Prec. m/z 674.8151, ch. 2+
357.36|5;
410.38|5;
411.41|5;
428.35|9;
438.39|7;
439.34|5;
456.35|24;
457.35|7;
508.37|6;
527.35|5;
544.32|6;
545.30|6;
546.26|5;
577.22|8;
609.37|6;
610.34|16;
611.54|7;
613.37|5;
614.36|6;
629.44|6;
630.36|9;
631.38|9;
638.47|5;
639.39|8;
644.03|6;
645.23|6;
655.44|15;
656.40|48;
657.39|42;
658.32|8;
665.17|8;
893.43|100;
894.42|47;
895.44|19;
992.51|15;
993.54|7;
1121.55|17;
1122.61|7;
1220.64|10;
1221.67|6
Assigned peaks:
y4+: 610.34
y7+: 893.43
y8+: 992.51
y9+: 1121.55
y10+: 1220.64
b3+: 357.36
b4+: 456.35
b4-H2O+: 438.39
a4+: 428.35
b4+ isotope: 457.35
y4+ isotope: 611.54
y7+ isotope: 894.42
y8+ isotope: 993.54
y9+ isotope: 1122.61
y10+ isotope: 1221.67
Best hit: KVEVPGEC[+57.0215]C[+71.0371]EK (favoured, 70%)
Observed mass: 1347.616 Da

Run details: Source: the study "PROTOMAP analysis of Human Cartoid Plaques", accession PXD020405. The origin of the sample is Homo sapiens. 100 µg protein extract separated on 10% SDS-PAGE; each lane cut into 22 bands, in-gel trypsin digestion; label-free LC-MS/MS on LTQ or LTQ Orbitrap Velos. Recorded for this sample: material: carotid atherosclerotic plaque tissue; clinical group: carotid atherosclerosis; method: SDS-PAGE in-gel tryptic digest, label-free LC-MS/MS; fraction: gel band 11. Proteolytic enzyme: trypsin. Fragmentation method: CID. MS2 resolution: low (0.5 m/z tolerance).